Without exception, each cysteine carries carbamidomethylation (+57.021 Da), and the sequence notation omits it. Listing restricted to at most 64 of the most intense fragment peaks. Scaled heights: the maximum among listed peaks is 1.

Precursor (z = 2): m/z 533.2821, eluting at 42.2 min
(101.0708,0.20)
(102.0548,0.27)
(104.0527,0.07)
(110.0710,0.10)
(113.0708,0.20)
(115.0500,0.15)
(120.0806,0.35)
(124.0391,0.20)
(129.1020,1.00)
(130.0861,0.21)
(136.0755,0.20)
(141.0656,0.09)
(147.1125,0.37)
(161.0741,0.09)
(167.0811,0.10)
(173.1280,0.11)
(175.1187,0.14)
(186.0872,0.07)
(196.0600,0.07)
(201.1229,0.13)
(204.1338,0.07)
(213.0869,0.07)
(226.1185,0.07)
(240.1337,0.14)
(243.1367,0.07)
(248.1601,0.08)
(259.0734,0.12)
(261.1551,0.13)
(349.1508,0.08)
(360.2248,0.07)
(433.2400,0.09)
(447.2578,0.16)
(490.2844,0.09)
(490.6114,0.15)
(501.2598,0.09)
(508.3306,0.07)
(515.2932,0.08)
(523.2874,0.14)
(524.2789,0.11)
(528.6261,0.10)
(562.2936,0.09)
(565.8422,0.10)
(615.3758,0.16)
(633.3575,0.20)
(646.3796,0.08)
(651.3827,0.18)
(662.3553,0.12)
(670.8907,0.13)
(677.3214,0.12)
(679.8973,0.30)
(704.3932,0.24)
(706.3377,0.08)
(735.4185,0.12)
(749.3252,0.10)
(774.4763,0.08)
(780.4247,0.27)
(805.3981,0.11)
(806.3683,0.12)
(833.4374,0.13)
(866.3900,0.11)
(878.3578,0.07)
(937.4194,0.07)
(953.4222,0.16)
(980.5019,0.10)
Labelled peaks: y1-H2O 129.1020 | y1 147.1125 | immonium E 102.0548 | y7 780.4247 | y1-NH3 130.0861 | immonium Y 136.0755 | y6 651.3827 | y8^2 447.2578 | y5 523.2874 | y3 261.1551 | prec-H2O^2 524.2789 | b6 706.3377 | y4 360.2248 | y2 204.1338
What it could be: {"GDIEKYVGGK": "99%"}
Calculated monoisotopic mass: 1064.5502 Da | Order not fixed by the main ion series: G1-D2
Another precursor seems to contribute: EM[Oxidation]TNKFEAVTNATK [z=3] - y2 248.1601 | y4 433.2400 | y6 633.3575 | y7 704.3932 | y8 833.4374 | y9 980.5019

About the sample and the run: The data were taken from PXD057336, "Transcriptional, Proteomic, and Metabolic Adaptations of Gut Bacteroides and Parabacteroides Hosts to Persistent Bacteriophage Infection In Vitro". Digestion protease: trypsin. Measured on Orbitrap Exploris 480 (HCD).